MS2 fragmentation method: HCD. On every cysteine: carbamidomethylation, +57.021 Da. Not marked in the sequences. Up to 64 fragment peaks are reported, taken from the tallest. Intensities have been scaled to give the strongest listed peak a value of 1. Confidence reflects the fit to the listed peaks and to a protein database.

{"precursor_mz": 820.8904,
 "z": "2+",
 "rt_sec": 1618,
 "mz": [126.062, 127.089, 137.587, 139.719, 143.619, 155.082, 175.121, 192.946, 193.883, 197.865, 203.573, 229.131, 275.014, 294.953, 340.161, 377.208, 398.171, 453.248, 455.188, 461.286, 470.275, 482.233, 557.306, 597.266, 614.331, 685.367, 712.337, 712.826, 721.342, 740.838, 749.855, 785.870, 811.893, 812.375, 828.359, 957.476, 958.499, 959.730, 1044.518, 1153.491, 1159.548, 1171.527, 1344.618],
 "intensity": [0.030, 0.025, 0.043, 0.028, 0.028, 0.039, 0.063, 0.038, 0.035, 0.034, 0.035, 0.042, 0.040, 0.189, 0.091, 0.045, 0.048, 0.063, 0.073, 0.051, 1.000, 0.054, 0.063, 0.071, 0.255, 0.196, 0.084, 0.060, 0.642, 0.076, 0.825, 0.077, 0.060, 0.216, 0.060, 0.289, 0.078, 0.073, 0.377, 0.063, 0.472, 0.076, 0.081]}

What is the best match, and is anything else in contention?
AAGPGQDSGSQAGSPPTR
Confidence: very high
Also possible: none

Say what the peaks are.
internal GP-28 (127.089); internal GP (155.082); y1 (175.121); internal GPGQ (340.161); internal PGQD (398.171); y4-17 (453.248); y4 (470.275); b6 (482.233); y5 (557.306); b7 (597.266); y6 (614.331); y7 (685.367); y15-18^2+ (712.337); y15-17^2+ (712.826); y15^2+ (721.342); y16-18^2+ (740.838); y16^2+ (749.855); precursor-18^2+ (811.893); precursor-17^2+ (812.375); b10 (828.359); y10 (957.476); y11 (1044.518); b14-18 (1153.491); y12 (1159.548); b14 (1171.527); y14 (1344.618)

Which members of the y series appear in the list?
y1, y4, y5, y6, y7, y10, y11, y12, y14, y15 and y16.

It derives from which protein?
Mitochondrial potassium channel (CCDC51, Q96ER9), residues 275 to 292.

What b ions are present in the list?
b6, b7, b10 and b14.

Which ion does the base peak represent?
That peak, m/z 470.275, is y4: the last 4 residues (PPTR), charge 1+.